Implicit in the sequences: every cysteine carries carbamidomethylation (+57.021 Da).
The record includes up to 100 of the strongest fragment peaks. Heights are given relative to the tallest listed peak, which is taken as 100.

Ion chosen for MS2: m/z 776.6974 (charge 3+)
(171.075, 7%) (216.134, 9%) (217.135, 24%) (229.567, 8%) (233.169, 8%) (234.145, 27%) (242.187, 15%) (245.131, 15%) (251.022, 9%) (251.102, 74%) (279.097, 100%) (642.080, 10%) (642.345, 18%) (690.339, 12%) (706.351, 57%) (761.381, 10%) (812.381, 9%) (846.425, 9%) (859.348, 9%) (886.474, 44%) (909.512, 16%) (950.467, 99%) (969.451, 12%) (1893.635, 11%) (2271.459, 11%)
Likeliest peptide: DYIKWYGWEHPFPDM[Oxidation]LSK
Conf.: tentative, 60%
Close rivals: none in contention
Measured neutral mass: 2327.070 Da
Peak annotations: y2 (234.145) | y8 (950.467) | b2 (279.097) | b5 (706.351) | y2-H2O (216.134) | y6-CH4SO (642.345) | a2 (251.102) | IK internal (242.187)

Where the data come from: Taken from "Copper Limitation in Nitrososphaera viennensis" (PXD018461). Biological source: Nitrososphaera viennensis EN76. The protease used was trypsin. MS used: Q Exactive Plus. The software merged each recognised isotope cluster into one peak at charge 1.